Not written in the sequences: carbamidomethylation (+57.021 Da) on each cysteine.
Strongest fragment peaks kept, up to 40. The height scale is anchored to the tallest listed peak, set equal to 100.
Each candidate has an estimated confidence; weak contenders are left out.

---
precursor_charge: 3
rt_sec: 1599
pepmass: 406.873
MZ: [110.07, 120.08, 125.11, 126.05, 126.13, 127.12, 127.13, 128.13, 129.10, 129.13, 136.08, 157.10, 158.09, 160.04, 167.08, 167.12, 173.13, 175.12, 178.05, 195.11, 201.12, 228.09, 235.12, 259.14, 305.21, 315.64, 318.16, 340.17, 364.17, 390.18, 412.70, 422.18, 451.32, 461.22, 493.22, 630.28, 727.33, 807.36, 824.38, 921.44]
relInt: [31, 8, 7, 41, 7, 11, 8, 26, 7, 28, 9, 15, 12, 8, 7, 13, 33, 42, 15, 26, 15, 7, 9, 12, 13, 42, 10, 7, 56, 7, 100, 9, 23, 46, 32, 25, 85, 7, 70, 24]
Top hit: LSPPPPHACSR (secure)
Molecular formula: C52H83N17O15S | Backbone bonds with an ion: 8 of 10 | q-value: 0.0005 | From protein: Solute carrier family 23 member 3 (Slc23a3, Q60850) | Organism: Mus musculus | Measured neutral mass: 1217.597 Da
Peaks accounted for:
ion	m/z
y7++	412.70
y6	727.33
y7	824.38
y6++	364.17
y8++	461.22
y5++	315.64
y1	175.12
a2	173.13
y4	493.22
Imm-H	110.07
int. PP	195.11
y5	630.28
y8	921.44
b2	201.12
int. PP-CO	167.12
y1-NH3	158.09
int. PH	235.12
y3	422.18
y7-NH3	807.36
y9+++	340.17

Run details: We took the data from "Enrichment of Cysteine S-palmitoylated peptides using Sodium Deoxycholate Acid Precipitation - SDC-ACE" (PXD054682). The study's record names Acyrthosiphon pisum and Mus musculus. Conditions of this sample: material: tissue membrane protein fraction (pooled TMT mix of six tissues); tmt channels: kidney, heart, brain, liver, brown adipose tissue, white adipose tissue (2 replicates each), tissue mixture; extract: SDC-ACE enriched de-palmitoylated peptides; method: TMTpro labelling, high pH RP fractionation, Orbitrap Exploris 480, HCD; fraction: high pH fraction 03. Protein digestion was performed with trypsin. The technique used to fragment the peptides was HCD.